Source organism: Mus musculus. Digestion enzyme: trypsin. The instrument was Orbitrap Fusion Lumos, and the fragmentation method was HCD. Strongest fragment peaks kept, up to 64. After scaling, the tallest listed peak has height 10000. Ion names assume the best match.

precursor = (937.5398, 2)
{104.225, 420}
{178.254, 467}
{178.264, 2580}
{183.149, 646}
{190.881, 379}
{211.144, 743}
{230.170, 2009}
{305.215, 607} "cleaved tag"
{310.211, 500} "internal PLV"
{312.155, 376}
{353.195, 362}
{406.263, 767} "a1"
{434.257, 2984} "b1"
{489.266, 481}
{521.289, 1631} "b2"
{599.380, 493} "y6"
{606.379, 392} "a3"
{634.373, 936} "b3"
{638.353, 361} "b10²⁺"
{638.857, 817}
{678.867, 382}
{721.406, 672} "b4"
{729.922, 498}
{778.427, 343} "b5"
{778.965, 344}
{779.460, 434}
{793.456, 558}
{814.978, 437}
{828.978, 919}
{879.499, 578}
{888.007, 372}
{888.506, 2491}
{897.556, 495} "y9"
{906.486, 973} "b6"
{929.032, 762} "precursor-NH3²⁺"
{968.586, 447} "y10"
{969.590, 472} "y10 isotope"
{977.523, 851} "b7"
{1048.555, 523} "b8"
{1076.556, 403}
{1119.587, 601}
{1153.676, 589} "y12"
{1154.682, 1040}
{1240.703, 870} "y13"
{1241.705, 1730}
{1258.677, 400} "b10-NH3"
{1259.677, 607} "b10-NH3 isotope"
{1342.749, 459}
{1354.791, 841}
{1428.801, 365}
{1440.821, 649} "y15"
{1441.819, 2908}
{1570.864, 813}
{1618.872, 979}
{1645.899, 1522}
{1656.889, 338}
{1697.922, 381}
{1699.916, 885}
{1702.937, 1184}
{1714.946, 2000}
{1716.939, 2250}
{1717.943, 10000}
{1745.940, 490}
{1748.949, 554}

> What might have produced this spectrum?
[TMTpro]-ESLSGQAAARPLVATV
Confidence in the match: 99%
Other contenders: n/a

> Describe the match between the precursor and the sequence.
We calculate m/z 937.5370, so the error is +3.0 ppm.

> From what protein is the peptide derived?
Cytochrome b-c1 complex subunit Rieske, mitochondrial (Uqcrfs1, Q9CR68), residues 53 to 68.

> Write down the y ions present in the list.
y6, y9, y10, y12, y13 and y15.